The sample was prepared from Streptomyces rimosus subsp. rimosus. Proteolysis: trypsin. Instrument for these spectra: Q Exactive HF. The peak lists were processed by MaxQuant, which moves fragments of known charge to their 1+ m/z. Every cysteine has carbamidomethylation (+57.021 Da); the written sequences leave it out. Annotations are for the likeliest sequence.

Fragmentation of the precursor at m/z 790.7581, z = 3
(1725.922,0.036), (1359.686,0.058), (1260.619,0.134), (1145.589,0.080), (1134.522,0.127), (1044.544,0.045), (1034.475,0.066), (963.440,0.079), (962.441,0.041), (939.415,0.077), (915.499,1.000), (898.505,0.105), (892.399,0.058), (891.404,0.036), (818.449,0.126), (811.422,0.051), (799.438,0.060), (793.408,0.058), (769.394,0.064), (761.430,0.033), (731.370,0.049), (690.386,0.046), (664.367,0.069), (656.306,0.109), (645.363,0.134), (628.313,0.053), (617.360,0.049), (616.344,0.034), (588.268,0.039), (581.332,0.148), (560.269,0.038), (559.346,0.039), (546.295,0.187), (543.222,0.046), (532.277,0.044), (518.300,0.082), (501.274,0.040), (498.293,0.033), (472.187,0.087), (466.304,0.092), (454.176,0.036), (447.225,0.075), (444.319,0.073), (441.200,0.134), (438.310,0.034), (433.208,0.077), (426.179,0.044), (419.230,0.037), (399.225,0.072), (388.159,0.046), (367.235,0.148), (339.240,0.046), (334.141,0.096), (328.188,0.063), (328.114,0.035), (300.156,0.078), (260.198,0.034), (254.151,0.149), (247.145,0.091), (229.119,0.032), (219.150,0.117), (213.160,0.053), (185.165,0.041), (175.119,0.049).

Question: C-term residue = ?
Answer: Lysine, written K.

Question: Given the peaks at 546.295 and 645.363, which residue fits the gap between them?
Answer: Delta = 99.068; match: valine (V) (residue mass 99.068).

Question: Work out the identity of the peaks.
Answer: LV-CO internal (185.17); LV internal (213.16); a2 (219.15); DL internal (229.12); b2 (247.15); VPG internal (254.15); y2 (260.20); ADL internal (300.16); DLV internal (328.19); FAD internal (334.14); LVPG internal (367.24); ADLV internal (399.23); b4 (433.21); y4 (444.32); FADL internal (447.23); PGVLV internal (466.30); PGAMD internal (472.19); a5 (518.30); PGAMDA internal (543.22); b5 (546.30); y5 (559.35); PGVLVD internal (581.33); b6 (645.36); y6 (690.39); y7 (761.43); b8 (799.44); y8 (818.45); b9 (898.51); y9 (915.50); y10 (1044.54); y11 (1145.59); y12 (1260.62); y13 (1359.69); y17 (1725.92)

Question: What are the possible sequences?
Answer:
1. VFADLVPGVLVDTEPGAMDALLK, 0.99